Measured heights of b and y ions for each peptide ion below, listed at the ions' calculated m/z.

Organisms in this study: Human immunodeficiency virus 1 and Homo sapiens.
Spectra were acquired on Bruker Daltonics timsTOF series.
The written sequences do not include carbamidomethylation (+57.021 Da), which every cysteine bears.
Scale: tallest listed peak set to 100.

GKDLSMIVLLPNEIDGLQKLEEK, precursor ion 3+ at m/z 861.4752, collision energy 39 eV
(301.15,31) b3
(373.20,24) b7^2
(405.20,28) y3
(414.23,33) b4
(422.73,23) b8^2
(444.26,40) y7^2
(472.77,67) y8^2
(501.27,53) b5
(518.28,61) y4
(530.29,48) y9^2
(535.82,35) b10^2
(584.34,25) b11^2
(586.83,35) y10^2
(632.31,44) b6
(641.37,29) b12^2
(646.38,29) y5
(651.35,36) y11^2
(745.39,44) b7
(756.90,51) y13^2
(762.43,26) b14^2
(774.44,28) y6
(813.44,26) y14^2
(844.46,40) b8
(848.45,45) b16^2
(869.98,100) y15^2
(919.52,76) y16^2
(944.54,20) y8
(957.54,40) b9
(976.06,40) y17^2
(1041.58,30) y18^2
(1059.57,25) y9
(1070.63,33) b10
(1085.10,19) y19^2
(1141.64,38) y20^2
(1154.14,25) b21^2
(1199.15,37) y21^2
(1512.79,20) y13

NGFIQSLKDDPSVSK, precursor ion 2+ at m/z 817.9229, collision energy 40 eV
(234.14,44) y2
(319.14,72) b3
(333.21,34) y3
(420.25,30) y4
(432.22,28) b4
(517.30,100) y5
(632.32,29) y6
(647.31,21) b6
(747.35,35) y7
(760.40,37) b7
(875.45,31) y8
(988.53,50) y9
(1003.52,29) b9
(1075.56,34) y10
(1118.55,36) b10
(1203.62,29) y11
(1316.71,31) y12

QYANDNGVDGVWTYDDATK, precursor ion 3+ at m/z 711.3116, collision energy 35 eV
(319.20,55) y3
(434.22,37) y4
(500.22,85) y8^2
(549.25,41) y5
(592.24,65) b5
(706.28,29) b6
(712.31,75) y6
(763.30,62) b7
(813.36,73) y7
(862.37,36) b8
(999.44,100) y8
(1034.42,55) b10
(1133.49,52) b11
(1155.53,38) y10

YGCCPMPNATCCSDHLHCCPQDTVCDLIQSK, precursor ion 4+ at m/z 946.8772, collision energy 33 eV
(362.20,19) y3
(381.12,21) b3
(432.22,56) y7^2
(475.29,30) y4
(541.15,25) b4
(588.37,45) y5
(702.35,41) y12^2
(703.40,47) y6
(769.25,25) b6
(862.38,28) y14^2
(863.43,100) y7
(962.50,37) y8
(1063.55,23) y9
(1113.49,31) y18^2
(1191.41,30) b19^2
(1361.48,38) b22^2

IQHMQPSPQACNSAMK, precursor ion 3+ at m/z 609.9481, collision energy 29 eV
(319.66,48) b5^2
(349.19,41) y3
(368.18,44) b6^2
(379.21,43) b3
(411.70,81) b7^2
(460.23,70) b8^2
(503.73,53) y9^2
(510.25,59) b4
(524.26,69) b9^2
(550.27,84) y5
(595.77,57) y11^2
(638.31,33) b5
(710.30,62) y6
(735.36,59) b6
(740.33,100) b13^2
(781.33,77) y7
(793.85,33) y14^2
(822.39,65) b7
(857.88,67) y15^2
(909.39,86) y8
(1006.44,62) y9
(1093.48,49) y10
(1190.53,36) y11

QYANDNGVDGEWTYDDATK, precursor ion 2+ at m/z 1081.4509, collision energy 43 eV
(248.16,37) y2
(292.13,48) b2
(319.20,33) y3
(363.17,44) b3
(434.22,76) y4
(477.21,29) b4
(549.25,100) y5
(592.24,31) b5
(706.28,61) b6
(712.31,64) y6
(763.30,23) b7
(813.36,85) y7
(862.37,55) b8
(977.40,54) b9
(999.44,53) y8
(1185.51,74) y10
(1300.53,36) y11
(1399.60,36) y12

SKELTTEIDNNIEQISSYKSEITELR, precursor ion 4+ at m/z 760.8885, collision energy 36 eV
(216.13,26) b2
(288.20,20) y2
(345.18,39) b3
(395.20,17) b7^2
(417.25,19) y3
(424.23,35) y7^2
(458.26,16) b4
(488.28,13) y8^2
(509.26,21) b9^2
(518.29,74) y4
(559.31,50) b5
(566.28,21) b10^2
(569.81,27) y9^2
(613.32,44) y10^2
(623.30,25) b11^2
(631.38,26) y5
(656.84,100) y11^2
(660.36,30) b6
(679.84,29) b12^2
(713.38,72) y12^2
(744.36,16) b13^2
(760.42,24) y6
(777.41,28) y13^2
(789.40,45) b7
(808.39,22) b14^2
(841.93,90) y14^2
(847.45,26) y7
(864.94,16) b15^2
(898.48,77) y15^2
(902.48,23) b8
(908.45,19) b16^2
(955.50,27) y16^2
(975.55,23) y8
(1012.52,27) y17^2
(1017.51,19) b9
(1033.50,13) b18^2
(1070.03,30) y18^2
(1126.57,18) y19^2
(1131.55,25) b10
(1191.10,18) y20^2
(1205.58,27) b21^2
(1225.64,47) y10
(1241.62,28) y21^2
(1245.60,24) b11
(1262.13,63) b22^2
(1312.65,25) b23^2
(1312.67,18) y11
(1358.68,16) b12
(1425.76,16) y12

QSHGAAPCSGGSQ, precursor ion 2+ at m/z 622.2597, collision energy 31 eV
(234.11,33) y2
(291.13,46) y3
(435.18,55) y5
(481.22,46) b5
(552.25,64) b6
(595.21,100) y6
(649.31,74) b7
(692.27,35) y7
(763.30,49) y8
(809.34,37) b8
(834.34,46) y9
(891.36,25) y10
(896.37,40) b9
(953.39,48) b10
(1010.41,33) b11
(1097.44,86) b12
(1115.45,44) y12

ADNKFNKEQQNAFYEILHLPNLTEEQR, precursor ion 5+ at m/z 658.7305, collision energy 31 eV
(331.66,100) y5^2
(432.22,39) y3
(561.26,47) y4
(576.28,24) b5
(602.29,28) b10^2
(659.31,35) b11^2
(662.31,33) y5
(690.32,42) b6
(694.83,44) b12^2
(768.37,46) b13^2
(775.39,33) y6
(796.43,55) y13^2
(818.42,34) b7
(849.90,28) b14^2
(877.96,39) y14^2
(914.42,50) b15^2
(970.96,33) b16^2
(986.49,31) y8
(1027.50,31) b17^2
(1044.03,41) y17^2
(1096.03,41) b18^2
(1099.57,30) y9
(1236.63,31) y10

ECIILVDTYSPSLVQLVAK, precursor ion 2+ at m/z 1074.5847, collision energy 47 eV
(218.15,38) y2
(290.08,26) b2
(317.22,22) y3
(403.16,100) b3
(430.30,44) y4
(516.25,100) b4
(558.36,52) y5
(629.33,46) b5
(657.43,58) y6
(728.40,44) b6
(770.51,31) y7
(843.43,52) b7
(944.48,40) b8
(954.60,81) y9
(1041.63,34) y10
(1107.54,38) b9
(1194.57,36) b10
(1204.69,24) y11
(1305.74,24) y12
(1420.77,44) y13
(1519.84,30) y14
(1632.92,36) y15

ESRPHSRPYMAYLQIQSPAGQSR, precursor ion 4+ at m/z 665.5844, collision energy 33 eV
(308.16,73) y6^2
(351.68,72) y7^2
(390.21,36) y3
(415.71,43) y8^2
(425.72,46) b7^2
(447.23,38) y4
(472.25,64) y9^2
(518.27,56) y5
(536.28,48) y10^2
(607.29,59) b5
(615.32,88) y6
(656.81,100) b11^2
(674.35,88) y12^2
(702.35,77) y7
(709.87,100) y13^2
(738.35,46) b12^2
(794.89,99) b13^2
(830.41,42) y8
(858.92,88) b14^2
(905.45,48) y16^2
(915.46,57) b15^2
(943.50,38) y9
(979.49,36) b16^2
(1023.00,48) b17^2
(1071.53,57) b18^2
(1071.55,40) y10
(1135.56,37) b20^2

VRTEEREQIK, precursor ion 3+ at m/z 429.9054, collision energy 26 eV
(256.18,14) b2
(260.20,16) y2
(337.20,32) y5^2
(386.21,26) b6^2
(401.72,15) y6^2
(450.73,22) b7^2
(466.25,30) y7^2
(486.27,26) b4
(514.76,100) b8^2
(516.77,24) y8^2
(517.30,16) y4
(571.30,98) b9^2
(615.31,17) b5
(900.45,16) b7